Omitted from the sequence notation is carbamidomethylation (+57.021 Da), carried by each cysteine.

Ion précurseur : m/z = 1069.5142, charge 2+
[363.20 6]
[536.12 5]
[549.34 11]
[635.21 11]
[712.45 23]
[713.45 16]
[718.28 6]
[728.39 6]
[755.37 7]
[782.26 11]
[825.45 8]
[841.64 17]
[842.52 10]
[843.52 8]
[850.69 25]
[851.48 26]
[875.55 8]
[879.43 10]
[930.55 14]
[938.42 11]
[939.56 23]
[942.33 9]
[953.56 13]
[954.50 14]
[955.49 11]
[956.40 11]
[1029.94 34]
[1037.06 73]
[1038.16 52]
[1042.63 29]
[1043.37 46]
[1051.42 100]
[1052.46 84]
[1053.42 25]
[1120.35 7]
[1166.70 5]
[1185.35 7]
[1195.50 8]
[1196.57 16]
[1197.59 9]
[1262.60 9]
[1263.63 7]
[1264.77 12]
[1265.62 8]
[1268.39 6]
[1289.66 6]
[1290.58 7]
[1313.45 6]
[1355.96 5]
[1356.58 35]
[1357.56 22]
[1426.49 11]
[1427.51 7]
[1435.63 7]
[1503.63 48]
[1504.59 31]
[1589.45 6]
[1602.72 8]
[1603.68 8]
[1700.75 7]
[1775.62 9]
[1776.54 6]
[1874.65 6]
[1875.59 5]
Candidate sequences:
1. MEQM(ox)VFCQDQIYSVVLK(+4) 98%
Formula: C93H144[2H]4N22O29S3
Calculated mass: 2137.0196 Da
Precursor mass error: -2.7 ppm
Share of listed intensity explained: 35%
Cleavages seen: 12 of 16
Source protein: Interferon-induced GTP-binding protein Mx2 (MX2, P20592)
Protein positions: 574-590
Organism: Homo sapiens
Neutral mass: 2137.014 Da
Ion assignments: 363.20 y3 | 536.12 b4 | 549.34 y5 | 635.21 b5 | 712.45 y6 | 782.26 b6 | 825.45 y7 | 875.55 y14(2+) | 930.55 y15-18(2+) | 939.56 y15(2+) | 942.33 b7 | 953.56 y8 | 1185.35 b9 | 1196.57 y10 | 1197.59 y10 M+1 | 1313.45 b10 | 1356.58 y11 | 1357.56 y11 M+1 | 1426.49 b11 | 1427.51 b11 M+1 | 1503.63 y12 | 1504.59 y12 M+1 | 1589.45 b12 | 1602.72 y13 | 1603.68 y13 M+1 | 1775.62 b14 | 1776.54 b14 M+1 | 1874.65 b15 | 1875.59 b15 M+1

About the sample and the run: Source species: Homo sapiens. Digested with trypsin. Mass spectrometer: LTQ Orbitrap Velos. Low-resolution MS/MS; allow 0.5 m/z on fragment masses.